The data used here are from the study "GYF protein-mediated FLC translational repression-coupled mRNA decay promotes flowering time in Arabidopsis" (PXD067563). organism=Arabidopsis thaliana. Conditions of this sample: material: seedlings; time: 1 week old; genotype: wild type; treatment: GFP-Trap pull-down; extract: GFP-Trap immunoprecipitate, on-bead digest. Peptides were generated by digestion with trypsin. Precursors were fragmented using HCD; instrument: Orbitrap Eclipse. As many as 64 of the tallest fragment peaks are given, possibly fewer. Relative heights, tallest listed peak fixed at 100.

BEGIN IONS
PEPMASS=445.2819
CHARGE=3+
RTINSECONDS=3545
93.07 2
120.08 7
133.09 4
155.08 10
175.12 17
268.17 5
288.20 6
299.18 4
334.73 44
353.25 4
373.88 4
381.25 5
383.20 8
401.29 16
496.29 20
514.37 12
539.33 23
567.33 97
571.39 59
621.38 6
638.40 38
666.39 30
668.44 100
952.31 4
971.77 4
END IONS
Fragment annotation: 155.08 is internal PG, 175.12 is y1, 268.17 is internal AVP, 288.20 is y2, 334.73 is y6++, 381.25 is internal LAVP, 383.20 is b3, 401.29 is y3, 496.29 is b4, 514.37 is y4, 539.33 is a5, 567.33 is b5, 571.39 is y5, 638.40 is a6, 666.39 is b6, 668.44 is y6
Candidate sequences: {"RPELAVPGLLLR": 0.99}
PTMs: none
Theoretical neutral mass: 1332.8242 Da
Intensity explained: 93%